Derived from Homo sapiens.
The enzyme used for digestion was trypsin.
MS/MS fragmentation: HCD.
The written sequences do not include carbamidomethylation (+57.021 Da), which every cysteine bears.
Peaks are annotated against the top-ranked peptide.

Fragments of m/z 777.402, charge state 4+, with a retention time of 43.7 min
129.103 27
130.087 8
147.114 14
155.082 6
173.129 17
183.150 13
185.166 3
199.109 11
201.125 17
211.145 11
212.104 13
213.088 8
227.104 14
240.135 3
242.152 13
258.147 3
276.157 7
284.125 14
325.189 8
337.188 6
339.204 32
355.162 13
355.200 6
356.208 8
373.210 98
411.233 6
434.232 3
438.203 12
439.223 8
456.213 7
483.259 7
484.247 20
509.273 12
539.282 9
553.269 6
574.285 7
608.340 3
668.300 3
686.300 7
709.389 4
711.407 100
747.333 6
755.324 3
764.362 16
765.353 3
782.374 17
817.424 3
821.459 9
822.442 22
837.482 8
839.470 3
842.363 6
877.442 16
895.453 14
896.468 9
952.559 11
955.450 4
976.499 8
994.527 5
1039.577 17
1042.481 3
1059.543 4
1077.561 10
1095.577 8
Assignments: 147.114 [y_1], 276.157 [y_2], 373.210 [y_3], 711.407 [y_6], 356.208 [y_6²⁺], 839.470 [y_7], 952.559 [y_8], 1039.577 [y_9], 484.247 [b_4], 782.374 [b_7], 895.453 [b_8], 994.527 [b_9], 1095.577 [b_10], 129.103 [y_1-H2O], 130.087 [y_1-NH3], 258.147 [y_2-H2O], 355.200 [y_3-H2O], 483.259 [y_4-H2O], 821.459 [y_7-H2O], 822.442 [y_7-NH3], 411.233 [y_7-H2O²⁺], 553.269 [b_5-H2O], 764.362 [b_7-H2O], 765.353 [b_7-NH3], 877.442 [b_8-H2O], 439.223 [b_8-H2O²⁺], 1077.561 [b_10-H2O], 539.282 [b_10-H2O²⁺], 817.424 [b_16-H2O²⁺], 155.082 [internal PG], 173.129 [internal VT-CO], 183.150 [internal PL-CO], 199.109 [internal TP], 201.125 [internal VT], 211.145 [internal PL], 212.104 [internal PN], 227.104 [internal PE], 242.152 [internal LQ], 284.125 [internal PGE], 325.189 [internal PNI], 339.204 [internal LQP], 355.162 [internal QPE], 456.213 [internal PGEAT], 509.273 [internal PSPNI], 608.340 [internal PSPNIV]
Candidates:
1. EEKPSPNIVTPGEATTESSISLQPLQPEK: highly likely
Modifications: none
Molecular formula: C134H220N34O50
Monoisotopic mass: 3105.5718 Da
Explained intensity: 86%
Bonds covered: 12 of 28
From protein: Izumo sperm-egg fusion protein 1 (IZUMO1, Q8IYV9)
Location: 259-287
Taxon: Homo sapiens
Observed mass: 3105.579 Da